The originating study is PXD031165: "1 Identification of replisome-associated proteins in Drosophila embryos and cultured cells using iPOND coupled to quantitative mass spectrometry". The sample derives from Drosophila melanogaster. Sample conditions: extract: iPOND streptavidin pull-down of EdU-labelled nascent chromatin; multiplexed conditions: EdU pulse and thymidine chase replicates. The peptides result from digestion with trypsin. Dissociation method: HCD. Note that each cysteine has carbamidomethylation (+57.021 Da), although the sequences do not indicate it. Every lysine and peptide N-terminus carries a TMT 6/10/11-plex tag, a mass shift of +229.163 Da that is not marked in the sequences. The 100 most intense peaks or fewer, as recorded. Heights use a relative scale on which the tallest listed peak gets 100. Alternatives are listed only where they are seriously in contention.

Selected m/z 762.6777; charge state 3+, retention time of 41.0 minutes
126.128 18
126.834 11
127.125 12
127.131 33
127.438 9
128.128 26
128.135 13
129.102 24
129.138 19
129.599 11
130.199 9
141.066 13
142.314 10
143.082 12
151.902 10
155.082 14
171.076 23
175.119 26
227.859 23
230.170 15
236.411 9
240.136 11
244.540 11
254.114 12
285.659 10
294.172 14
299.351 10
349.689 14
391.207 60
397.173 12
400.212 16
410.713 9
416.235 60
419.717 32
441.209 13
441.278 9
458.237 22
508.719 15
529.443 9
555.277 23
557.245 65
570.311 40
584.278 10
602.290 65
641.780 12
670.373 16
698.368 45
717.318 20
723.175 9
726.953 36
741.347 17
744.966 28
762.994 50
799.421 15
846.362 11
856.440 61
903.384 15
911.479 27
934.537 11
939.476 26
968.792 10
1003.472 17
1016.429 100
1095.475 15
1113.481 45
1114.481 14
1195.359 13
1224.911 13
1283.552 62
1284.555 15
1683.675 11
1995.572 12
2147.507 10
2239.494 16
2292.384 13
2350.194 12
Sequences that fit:
* GEPGQTGM[Oxidation]P[Oxidation]GPP[Oxidation]GEDGSPGER: medium
Precursor neutral mass: 2285.011 Da
Fragment matches:
m/z 126.128: reporter
m/z 127.125: reporter
m/z 127.131: reporter
m/z 128.128: reporter
m/z 128.135: reporter
m/z 129.138: reporter
m/z 143.082: P[Oxidation]G-CO internal
m/z 155.082: PG internal
m/z 171.076: P[Oxidation]G internal
m/z 175.119: y1+
m/z 230.170: whole tag
m/z 397.173: PP[Oxidation]GE internal
m/z 416.235: b2+
m/z 441.209: y4-NH3+
m/z 458.237: y4+
m/z 508.719: y10++
m/z 557.245: y11++
m/z 570.311: b4+
m/z 584.278: y6-H2O+
m/z 602.290: y6+
m/z 670.373: a5+
m/z 698.368: b5+
m/z 717.318: y7+
m/z 741.347: prec-CH4SO+++
m/z 799.421: b6+
m/z 846.362: y8+
m/z 856.440: b7+
m/z 903.384: y9+
m/z 939.476: b8-CH4SO+
m/z 1003.472: b8+
m/z 1016.429: y10+
m/z 1095.475: y11-H2O+
m/z 1113.481: y11+
m/z 1114.481: y11+ M+1
m/z 1283.552: y13+
m/z 1284.555: y13+ M+1